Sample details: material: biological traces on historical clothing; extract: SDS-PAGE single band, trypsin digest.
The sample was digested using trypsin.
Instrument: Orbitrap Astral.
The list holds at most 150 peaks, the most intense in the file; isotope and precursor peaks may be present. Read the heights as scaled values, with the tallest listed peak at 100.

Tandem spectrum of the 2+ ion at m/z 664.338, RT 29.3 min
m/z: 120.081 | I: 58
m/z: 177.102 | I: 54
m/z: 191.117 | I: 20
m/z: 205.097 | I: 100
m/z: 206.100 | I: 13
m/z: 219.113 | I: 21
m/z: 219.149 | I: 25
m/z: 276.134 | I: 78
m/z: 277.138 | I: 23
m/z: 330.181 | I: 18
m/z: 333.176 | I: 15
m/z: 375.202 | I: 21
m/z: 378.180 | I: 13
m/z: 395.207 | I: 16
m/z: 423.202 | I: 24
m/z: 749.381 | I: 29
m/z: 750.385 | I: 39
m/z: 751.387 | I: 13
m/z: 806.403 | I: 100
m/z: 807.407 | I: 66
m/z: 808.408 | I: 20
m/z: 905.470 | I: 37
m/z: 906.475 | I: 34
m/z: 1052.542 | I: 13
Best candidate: GFAFVGPAFTDAK (confidence 0.99)
Modified residues: none
Formula: C64H90N14O17
Monoisotopic mass: 1326.6608 Da
Matched intensity: 87%
Precursor neutral mass: 1326.661 Da
Stretches of unproven order: G1-F2, P7-T10, D11-K13
Matched peaks: 120.081 [immonium F], 177.102 [a2], 191.117 [int(FA-CO)], 205.097 [b2], 206.100 [b2 iso1], 219.113 [int(FA)], 276.134 [b3], 277.138 [b3 iso1], 333.176 [y3], 375.202 [int(AFVG)], 395.207 [a4], 423.202 [b4], 749.381 [y7], 806.403 [y8], 807.407 [y8 iso1], 808.408 [y8 iso2], 905.470 [y9], 906.475 [y9 iso1], 1052.542 [y10]